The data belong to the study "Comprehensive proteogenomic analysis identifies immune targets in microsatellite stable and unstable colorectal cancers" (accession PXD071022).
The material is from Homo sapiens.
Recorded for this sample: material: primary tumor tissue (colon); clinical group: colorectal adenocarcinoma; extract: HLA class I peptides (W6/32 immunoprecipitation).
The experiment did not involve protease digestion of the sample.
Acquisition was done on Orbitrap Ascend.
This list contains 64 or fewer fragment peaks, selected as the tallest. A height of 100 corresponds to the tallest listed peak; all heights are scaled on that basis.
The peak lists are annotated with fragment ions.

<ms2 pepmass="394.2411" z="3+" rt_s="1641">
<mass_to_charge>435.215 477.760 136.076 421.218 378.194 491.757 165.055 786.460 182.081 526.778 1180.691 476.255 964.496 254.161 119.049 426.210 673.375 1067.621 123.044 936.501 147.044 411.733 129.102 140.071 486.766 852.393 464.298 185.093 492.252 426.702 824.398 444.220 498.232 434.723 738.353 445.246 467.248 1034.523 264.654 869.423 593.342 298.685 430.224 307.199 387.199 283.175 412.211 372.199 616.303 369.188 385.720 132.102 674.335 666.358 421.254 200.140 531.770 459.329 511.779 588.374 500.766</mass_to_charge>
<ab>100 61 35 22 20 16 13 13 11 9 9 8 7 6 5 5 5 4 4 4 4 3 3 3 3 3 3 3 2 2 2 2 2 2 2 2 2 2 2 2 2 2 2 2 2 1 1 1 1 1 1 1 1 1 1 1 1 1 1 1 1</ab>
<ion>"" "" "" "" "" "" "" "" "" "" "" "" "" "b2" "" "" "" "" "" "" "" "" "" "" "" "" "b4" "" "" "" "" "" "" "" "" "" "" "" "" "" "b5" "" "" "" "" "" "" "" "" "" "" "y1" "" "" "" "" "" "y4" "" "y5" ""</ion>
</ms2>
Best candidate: RPPLEEKKAL
P(correct): 90%
Formula: C53H93N15O15
Theoretical neutral mass: 1179.6976 Da
Precursor error: +3.3 ppm